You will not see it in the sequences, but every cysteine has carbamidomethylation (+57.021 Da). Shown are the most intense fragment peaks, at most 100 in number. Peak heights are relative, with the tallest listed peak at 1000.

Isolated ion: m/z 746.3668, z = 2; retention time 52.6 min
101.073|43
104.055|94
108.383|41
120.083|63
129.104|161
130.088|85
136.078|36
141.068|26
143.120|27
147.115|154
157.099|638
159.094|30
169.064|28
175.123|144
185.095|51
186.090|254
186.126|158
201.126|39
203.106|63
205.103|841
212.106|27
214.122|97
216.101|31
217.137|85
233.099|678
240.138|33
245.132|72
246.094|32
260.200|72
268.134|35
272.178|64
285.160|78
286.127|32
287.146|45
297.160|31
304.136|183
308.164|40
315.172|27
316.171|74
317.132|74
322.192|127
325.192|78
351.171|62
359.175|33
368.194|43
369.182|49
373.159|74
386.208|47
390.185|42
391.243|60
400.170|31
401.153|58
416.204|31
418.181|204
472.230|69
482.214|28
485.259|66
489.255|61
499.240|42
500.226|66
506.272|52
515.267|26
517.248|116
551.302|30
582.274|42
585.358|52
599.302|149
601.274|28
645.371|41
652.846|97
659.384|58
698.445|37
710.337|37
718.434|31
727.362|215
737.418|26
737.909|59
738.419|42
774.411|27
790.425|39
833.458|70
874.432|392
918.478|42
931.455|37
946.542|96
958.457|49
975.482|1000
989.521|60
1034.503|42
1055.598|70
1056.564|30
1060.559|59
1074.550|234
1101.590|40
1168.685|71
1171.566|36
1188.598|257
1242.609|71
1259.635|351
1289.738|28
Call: TMANVTFQNYFR
Estimated confidence: 99%
Formula: C67H98N18O19S
Calculated monoisotopic mass: 1490.6976 Da
From protein: Protein translocase subunit SecA (secA, A0A2R7ZY25)
Order not fixed by the main ion series: T1-M2
Peak assignments: {"y7": 975.482, "a2": 205.103, "b2": 233.099, "y6": 874.432, "y10": 1259.635, "y9": 1188.598, "internal AN": 186.090, "y8": 1074.550, "y5": 727.362, "b4": 418.181, "b3": 304.136, "internal NV-CO": 186.126, "y4": 599.302, "y1": 175.123, "y2": 322.192, "b5": 517.248, "internal NV": 214.122, "imm M": 104.055, "internal ANV": 285.160, "internal MAN": 317.132, "y10-NH3": 1242.609, "y3": 485.259, "b5-NH3": 500.226, "imm F": 120.083, "a5": 489.255, "b4-NH3": 401.153, "y7-NH3": 958.457, "internal ANVT": 386.208, "imm Q": 101.073, "a4": 390.185, "b5-H2O": 499.240, "y4-NH3": 582.274, "internal VT": 201.126, "y5-NH3": 710.337, "imm Y": 136.078, "y9-NH3": 1171.566, "b3-H2O": 286.127, "internal NVT-H2O": 297.160, "b4-H2O": 400.170, "internal MANV": 416.204, "b6-NH3": 601.274, "internal NVT": 315.172}
Probably mixed in: TTTNKLDLVDMLK, 2+, precursor 746.42. Ions: y1 147.115, b2 203.106, y2 260.200, y3 391.243, y4 506.272, b6 659.384, b7 774.411, y7 833.458, y8 946.542, b10 1101.590, y11 1289.738

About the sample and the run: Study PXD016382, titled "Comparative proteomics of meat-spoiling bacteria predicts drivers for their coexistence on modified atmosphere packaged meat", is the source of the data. Sample conditions: material: bacterial cells; medium: meat simulation medium; time: exponential growth phase. For digestion, trypsin was used. MS/MS on Q Exactive HF-X, fragmentation by HCD.